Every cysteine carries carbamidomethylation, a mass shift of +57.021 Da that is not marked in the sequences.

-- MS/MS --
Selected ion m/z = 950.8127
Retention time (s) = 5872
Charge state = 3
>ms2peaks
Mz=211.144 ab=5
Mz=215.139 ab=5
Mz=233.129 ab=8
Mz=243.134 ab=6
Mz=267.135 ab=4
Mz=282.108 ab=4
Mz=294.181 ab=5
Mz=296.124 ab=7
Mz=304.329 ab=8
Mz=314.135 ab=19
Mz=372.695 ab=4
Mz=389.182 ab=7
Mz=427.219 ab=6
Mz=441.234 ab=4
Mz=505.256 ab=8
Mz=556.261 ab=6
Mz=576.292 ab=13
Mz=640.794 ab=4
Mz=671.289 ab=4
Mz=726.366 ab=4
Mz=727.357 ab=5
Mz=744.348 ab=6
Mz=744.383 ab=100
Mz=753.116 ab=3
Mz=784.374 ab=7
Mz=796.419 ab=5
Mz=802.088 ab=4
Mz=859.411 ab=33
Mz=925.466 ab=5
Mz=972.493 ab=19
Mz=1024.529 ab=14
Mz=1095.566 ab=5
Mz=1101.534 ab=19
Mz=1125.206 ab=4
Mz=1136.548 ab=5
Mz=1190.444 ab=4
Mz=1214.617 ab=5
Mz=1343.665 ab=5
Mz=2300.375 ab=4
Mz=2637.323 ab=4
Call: AGAPLTEGVEVALDPSELELDPAAMQAR
ID confidence: 90%
Modifications: none
Calculated mass: 2849.4117 Da
Precursor mass error: +1.6 ppm
Intensity explained: 77%
Fragment assignments: y7 744.38; y8 859.41; y9 972.49; y10 1101.53; int. PSE 314.14; b11 1024.53; y5 576.29; y4 505.26; int. PSE-H2O 296.12; int. EL 243.13; int. PSEL 427.22; int. PSELE 556.26; y7-NH3 727.36; y11 1214.62; y12 1343.67; int. LT 215.14; b10 925.47; int. PL 211.14; b12 1095.57; b9 796.42; y7++ 372.70; int. PLTE 441.23

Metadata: Protease used: trypsin. MS instrument: Q Exactive.